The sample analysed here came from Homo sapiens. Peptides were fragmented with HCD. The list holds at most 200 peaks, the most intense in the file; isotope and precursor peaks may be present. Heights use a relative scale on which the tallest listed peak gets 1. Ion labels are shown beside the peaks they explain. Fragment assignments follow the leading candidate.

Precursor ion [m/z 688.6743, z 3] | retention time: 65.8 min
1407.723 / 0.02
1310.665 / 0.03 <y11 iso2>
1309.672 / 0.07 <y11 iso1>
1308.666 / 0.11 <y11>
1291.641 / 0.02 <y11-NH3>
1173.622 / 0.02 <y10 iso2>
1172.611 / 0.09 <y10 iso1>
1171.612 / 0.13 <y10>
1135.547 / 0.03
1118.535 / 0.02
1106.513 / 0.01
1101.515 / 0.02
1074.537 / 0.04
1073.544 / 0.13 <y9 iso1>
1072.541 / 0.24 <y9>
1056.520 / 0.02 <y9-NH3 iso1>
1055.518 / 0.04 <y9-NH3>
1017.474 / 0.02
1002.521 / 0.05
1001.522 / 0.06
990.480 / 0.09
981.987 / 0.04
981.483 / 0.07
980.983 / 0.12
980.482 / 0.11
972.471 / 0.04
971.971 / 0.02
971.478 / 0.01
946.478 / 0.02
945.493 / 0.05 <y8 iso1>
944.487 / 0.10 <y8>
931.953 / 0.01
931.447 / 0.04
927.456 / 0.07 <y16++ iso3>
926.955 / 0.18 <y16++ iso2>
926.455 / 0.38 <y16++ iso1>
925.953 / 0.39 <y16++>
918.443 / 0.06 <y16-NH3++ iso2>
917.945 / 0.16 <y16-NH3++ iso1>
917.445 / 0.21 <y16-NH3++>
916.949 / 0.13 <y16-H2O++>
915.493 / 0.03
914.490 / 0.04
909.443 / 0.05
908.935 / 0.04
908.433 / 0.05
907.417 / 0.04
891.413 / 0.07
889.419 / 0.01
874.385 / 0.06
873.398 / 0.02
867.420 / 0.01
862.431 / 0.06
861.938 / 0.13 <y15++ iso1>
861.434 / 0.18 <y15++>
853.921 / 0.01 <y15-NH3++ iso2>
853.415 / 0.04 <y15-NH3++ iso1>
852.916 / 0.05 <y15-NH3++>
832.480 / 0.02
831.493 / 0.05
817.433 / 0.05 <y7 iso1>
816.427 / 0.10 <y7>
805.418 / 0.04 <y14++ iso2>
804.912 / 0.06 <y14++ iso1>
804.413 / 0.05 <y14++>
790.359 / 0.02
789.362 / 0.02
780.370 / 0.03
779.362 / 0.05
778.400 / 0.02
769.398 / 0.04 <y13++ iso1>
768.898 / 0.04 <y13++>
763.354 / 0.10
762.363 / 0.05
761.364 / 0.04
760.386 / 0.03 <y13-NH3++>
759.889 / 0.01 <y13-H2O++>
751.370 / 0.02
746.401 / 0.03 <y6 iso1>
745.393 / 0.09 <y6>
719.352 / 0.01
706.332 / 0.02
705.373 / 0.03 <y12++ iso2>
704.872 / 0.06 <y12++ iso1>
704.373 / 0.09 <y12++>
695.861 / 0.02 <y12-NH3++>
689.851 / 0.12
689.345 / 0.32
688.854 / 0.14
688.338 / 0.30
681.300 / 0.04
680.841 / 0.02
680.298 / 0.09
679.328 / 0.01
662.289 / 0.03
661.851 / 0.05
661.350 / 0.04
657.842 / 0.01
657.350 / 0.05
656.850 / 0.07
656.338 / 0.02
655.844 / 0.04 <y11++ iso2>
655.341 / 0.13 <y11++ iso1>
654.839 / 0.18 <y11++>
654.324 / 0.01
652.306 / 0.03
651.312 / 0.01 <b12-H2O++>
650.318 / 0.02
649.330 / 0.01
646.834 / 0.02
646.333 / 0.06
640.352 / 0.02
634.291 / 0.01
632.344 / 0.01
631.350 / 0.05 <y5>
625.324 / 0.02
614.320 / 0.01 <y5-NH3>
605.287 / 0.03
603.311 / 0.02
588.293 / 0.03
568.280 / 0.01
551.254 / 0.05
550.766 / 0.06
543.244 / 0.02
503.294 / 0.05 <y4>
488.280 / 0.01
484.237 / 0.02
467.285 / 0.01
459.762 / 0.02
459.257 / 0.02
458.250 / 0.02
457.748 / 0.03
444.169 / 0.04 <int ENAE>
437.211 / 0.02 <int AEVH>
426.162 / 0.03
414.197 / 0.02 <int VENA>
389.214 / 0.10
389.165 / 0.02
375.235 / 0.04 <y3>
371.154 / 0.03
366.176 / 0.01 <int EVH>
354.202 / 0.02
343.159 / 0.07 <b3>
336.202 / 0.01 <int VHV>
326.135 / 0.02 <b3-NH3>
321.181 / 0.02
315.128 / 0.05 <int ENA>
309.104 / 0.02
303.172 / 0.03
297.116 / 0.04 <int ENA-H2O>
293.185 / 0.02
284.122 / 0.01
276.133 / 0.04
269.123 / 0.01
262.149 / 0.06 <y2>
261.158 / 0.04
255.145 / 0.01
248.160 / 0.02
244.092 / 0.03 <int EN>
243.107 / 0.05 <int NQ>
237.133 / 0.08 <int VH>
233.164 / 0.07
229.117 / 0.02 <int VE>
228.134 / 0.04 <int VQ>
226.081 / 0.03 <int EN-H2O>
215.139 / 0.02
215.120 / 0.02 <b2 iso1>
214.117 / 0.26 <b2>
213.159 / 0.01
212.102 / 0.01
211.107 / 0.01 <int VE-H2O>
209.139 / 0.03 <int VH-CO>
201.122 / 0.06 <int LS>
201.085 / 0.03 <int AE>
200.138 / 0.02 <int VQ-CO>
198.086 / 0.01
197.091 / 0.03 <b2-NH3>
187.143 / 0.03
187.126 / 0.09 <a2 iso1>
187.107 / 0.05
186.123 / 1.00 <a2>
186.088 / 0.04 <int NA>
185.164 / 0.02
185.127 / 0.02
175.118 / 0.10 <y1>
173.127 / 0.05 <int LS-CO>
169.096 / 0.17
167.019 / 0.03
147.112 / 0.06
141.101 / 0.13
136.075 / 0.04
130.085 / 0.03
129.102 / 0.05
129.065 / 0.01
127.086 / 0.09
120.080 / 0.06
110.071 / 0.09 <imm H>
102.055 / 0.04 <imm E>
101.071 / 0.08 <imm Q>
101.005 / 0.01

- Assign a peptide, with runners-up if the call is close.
  NVENAEVHVQQANQQLSR
Chance of being right: 99%

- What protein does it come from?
  Syntaxin-7 (STX7, O15400), residues 209 to 226.

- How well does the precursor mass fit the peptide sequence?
  m/z calculated: 688.6788. Resulting error: -6.5 ppm.

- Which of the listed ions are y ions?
  y1, y2, y3, y4, y5, y6, y7, y8, y9, y10, y11, y12, y13, y14, y15 and y16.

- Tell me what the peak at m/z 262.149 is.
  m/z 262.149 = y2; the last 2 residues (SR), charge 1+.